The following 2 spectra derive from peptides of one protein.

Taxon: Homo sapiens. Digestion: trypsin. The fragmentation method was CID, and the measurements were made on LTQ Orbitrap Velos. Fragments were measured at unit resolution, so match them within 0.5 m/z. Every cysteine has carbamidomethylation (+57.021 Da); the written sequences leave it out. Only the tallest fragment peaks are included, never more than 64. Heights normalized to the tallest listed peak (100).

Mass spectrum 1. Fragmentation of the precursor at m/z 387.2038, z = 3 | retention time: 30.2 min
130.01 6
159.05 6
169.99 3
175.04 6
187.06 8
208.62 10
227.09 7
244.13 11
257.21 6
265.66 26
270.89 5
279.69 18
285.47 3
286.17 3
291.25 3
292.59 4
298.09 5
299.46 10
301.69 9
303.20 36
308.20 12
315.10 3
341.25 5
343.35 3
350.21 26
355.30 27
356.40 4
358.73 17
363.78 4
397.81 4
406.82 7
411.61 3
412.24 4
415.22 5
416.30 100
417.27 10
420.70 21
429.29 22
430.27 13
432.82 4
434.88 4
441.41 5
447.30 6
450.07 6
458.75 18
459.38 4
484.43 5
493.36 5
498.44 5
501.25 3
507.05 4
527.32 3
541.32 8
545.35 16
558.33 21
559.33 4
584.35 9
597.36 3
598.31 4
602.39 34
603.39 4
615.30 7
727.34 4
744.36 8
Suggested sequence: SRWQGELQR
How sure: 0.99
Peak labels: 159.05 -> imm(W) | 208.62 -> y3(2+) | 244.13 -> b2 | 279.69 -> b4(2+) | 286.17 -> y2-NH3 | 301.69 -> y5(2+) | 303.20 -> y2 | 308.20 -> b5(2+) | 412.24 -> b3-H2O | 416.30 -> y3 | 417.27 -> y3 iso1 | 420.70 -> b7-NH3(2+) or b7-H2O(2+) | 429.29 -> b7(2+) | 458.75 -> y7(2+) | 493.36 -> b8(2+) | 545.35 -> y4 | 558.33 -> b4 | 559.33 -> b4 iso1 | 584.35 -> y5-H2O | 597.36 -> b5-H2O | 602.39 -> y5 | 603.39 -> y5 iso1 | 615.30 -> b5 | 744.36 -> b6

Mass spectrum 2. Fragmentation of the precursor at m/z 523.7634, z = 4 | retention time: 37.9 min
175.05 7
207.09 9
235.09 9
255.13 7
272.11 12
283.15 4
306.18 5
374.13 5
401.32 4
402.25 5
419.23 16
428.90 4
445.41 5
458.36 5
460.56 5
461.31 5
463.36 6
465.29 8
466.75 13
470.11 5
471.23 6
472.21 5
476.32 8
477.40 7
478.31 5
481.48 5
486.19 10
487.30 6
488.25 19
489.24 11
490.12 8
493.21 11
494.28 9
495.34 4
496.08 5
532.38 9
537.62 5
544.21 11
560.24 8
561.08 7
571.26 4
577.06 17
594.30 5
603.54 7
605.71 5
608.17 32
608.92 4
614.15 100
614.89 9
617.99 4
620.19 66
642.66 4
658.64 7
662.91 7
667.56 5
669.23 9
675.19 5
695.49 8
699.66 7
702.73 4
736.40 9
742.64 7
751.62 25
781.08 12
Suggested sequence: SM(+15.99)EVKPAQASHTNYLLMR
How sure: 0.99
Peak labels: 175.05 -> y1 | 207.09 -> a2 | 235.09 -> b2 | 306.18 -> y2 | 419.23 -> y3 | 466.75 -> b13(3+) | 532.38 -> y4 | 544.21 -> y14(3+) | 577.06 -> y15(3+) | 614.15 -> y16-H2O(3+) | 620.19 -> y16(3+) | 667.56 -> y11(2+) | 669.23 -> y17(3+) | 695.49 -> y5 | 751.62 -> y13(2+) | 781.08 -> b14(2+)

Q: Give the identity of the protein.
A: General transcription factor 3C polypeptide 1 (GTF3C1, Q12789).